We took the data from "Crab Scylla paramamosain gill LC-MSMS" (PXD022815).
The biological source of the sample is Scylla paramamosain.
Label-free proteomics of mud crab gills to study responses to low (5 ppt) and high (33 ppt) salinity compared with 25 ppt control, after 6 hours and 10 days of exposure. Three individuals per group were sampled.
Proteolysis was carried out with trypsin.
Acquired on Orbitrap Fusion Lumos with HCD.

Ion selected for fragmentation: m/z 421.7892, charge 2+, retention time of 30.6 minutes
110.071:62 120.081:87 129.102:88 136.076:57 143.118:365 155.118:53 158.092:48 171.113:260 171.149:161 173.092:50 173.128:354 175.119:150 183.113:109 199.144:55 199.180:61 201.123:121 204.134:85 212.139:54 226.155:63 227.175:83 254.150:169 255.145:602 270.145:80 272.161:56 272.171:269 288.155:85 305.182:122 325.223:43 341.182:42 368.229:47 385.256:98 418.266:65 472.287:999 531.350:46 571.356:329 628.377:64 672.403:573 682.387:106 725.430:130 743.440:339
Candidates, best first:
1. VVILLTGK (0.90)
Mods: none | Elemental formula: C40H75N9O10 | Calculated monoisotopic mass: 841.5637 Da | Precursor error: +0.2 ppm | Intensity explained: 13% | Bond coverage: 5 of 7 | Measured neutral mass: 841.564 Da | Order taken from the database: G7-K8
Assignments: y2 (204.13), y3 (305.18), y4 (418.27), y5 (531.35), b2 (199.14), y1-H2O (129.10), y3-NH3 (288.16), y4-NH3^2 (201.12), a2 (171.15)
Likely co-fragmented peptide: VATVSLPR/2 at m/z 421.76, with b2 (171.11), y1 (175.12), b3 (272.16), y2 (272.17), y3 (385.26), y4 (472.29), y5 (571.36), y6 (672.40), y7 (743.44)